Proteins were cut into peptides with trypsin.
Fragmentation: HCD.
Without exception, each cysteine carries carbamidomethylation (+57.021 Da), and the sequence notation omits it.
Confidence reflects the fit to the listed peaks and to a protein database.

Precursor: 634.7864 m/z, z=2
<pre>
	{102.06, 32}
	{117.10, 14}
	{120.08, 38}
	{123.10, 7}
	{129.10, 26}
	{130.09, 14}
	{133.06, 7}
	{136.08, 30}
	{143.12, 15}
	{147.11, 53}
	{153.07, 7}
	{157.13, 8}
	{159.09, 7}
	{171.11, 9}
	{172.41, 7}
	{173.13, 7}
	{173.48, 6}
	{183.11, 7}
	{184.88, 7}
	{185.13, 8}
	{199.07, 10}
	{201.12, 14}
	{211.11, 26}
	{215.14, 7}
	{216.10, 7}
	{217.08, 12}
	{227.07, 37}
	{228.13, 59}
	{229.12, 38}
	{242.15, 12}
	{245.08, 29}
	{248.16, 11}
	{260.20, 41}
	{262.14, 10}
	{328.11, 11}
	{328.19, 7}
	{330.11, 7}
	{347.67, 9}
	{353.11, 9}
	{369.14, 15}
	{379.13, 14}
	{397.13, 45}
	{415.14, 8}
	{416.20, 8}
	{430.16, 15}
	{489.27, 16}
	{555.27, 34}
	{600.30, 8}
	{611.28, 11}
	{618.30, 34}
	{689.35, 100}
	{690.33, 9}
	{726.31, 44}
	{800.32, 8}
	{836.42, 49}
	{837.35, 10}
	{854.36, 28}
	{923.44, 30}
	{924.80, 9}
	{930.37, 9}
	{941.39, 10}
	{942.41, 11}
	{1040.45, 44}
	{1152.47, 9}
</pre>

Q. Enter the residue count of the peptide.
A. A total of 11 residues.

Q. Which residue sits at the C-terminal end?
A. Lysine [K].

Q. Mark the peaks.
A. 147.11 is y1 +K, 260.20 is y2 +I, 489.27 is y4 +ND, 618.30 is y5 +E, 689.35 is y6 +A, 836.42 is y7 +F, 923.44 is y8 +S, 245.08 is b2 +ED, 129.10 is y1-H2O, 130.09 is y1-NH3, 600.30 is y5-H2O, 227.07 is b2-H2O, 328.11 is b3-H2O, 415.14 is b4-H2O, 102.06 is a1, 217.08 is a2, 201.12 is internal DI-CO, 229.12 is internal DI, 430.16 is internal AEND, 120.08 is imm(F)

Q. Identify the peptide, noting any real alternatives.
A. {"EDTSFAENDIK": "99%"}